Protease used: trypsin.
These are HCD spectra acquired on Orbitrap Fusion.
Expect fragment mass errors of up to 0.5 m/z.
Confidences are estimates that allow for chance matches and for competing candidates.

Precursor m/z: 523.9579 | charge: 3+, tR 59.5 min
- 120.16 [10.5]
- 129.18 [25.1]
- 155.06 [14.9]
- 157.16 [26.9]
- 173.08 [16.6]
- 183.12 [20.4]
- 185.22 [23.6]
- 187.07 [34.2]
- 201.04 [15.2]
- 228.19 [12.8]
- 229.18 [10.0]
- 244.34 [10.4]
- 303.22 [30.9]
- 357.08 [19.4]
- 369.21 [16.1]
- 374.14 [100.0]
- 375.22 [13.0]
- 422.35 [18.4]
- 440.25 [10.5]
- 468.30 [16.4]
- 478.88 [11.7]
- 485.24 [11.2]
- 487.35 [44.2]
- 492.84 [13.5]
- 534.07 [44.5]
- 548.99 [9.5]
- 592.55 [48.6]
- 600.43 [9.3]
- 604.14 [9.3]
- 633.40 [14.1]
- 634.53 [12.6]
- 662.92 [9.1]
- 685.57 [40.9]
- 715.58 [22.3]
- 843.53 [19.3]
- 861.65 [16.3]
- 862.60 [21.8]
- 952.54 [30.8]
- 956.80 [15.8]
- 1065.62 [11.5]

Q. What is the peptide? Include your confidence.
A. EAGEVQIKDLIAGAR
Estimated confidence: 0.99

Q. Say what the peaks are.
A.
374.14	y4
592.55	y11++
487.35	y5
685.57	y13++
303.22	y3
952.54	b9-H2O
157.16	y1-H2O
715.58	y7
183.12	b2-H2O
843.53	y8
422.35	y8++
173.08	a2
468.30	b5-H2O
369.21	b4-H2O
956.80	y9
201.04	b2
375.22	y4 isotope
228.19	y2-H2O
478.88	y9++
1065.62	b10-H2O
244.34	y5++
600.43	y6
662.92	b13++